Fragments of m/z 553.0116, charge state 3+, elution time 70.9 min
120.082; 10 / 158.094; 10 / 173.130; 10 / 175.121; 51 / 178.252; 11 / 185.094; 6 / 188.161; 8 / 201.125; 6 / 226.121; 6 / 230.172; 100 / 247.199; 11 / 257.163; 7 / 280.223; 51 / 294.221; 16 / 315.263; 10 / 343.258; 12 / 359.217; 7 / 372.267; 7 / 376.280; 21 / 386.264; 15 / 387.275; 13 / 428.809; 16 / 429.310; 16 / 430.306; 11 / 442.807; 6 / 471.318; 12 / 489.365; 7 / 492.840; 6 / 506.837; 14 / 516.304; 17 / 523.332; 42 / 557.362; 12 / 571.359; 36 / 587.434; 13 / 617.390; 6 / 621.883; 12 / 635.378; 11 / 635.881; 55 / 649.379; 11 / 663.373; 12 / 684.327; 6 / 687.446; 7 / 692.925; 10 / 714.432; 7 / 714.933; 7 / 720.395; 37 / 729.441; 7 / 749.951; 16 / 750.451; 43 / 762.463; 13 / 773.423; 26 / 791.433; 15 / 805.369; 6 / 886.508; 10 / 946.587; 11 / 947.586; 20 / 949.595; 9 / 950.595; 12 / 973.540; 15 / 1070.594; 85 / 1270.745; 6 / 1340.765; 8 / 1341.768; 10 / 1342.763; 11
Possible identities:
* (+229.16)-K(+229.16)PSIGAQ(+0.98)EIVR	confident
Formula: C68[13C]8H131N17[15N]2O21
Calculated monoisotopic mass: 1655.9976 Da
Precursor mass error: +9.3 ppm
Bond coverage: 9 of 10
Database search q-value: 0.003
Taxon: Desulfitobacterium hafniense
Observed mass: 1656.013 Da
Residues the ladder does not order: I9-V10
Annotated peaks: 158.094 -> y_1-NH3, 175.121 -> y_1, 230.172 -> tag ion, 257.163 -> y_2-NH3, 294.221 -> b_1^2+, 386.264 -> b_3^2+, 387.275 -> y_3, 442.807 -> b_4^2+, 471.318 -> b_5^2+, 506.837 -> b_6^2+, 571.359 -> b_7^2+, 587.434 -> b_1, 635.881 -> b_8^2+, 773.423 -> y_7, 886.508 -> y_8, 973.540 -> y_9, 1070.594 -> y_10, 1270.745 -> b_8

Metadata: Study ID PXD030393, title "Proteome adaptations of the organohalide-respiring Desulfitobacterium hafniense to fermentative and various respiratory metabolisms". Sample from Desulfitobacterium hafniense DCB-2. Conditions of this sample: strain: DCB-2; material: cells; extract: OFF-Gel peptide fraction; fraction: 07. Digested with trypsin. Peptides were fragmented with HCD and the spectra were recorded on Orbitrap Fusion Lumos.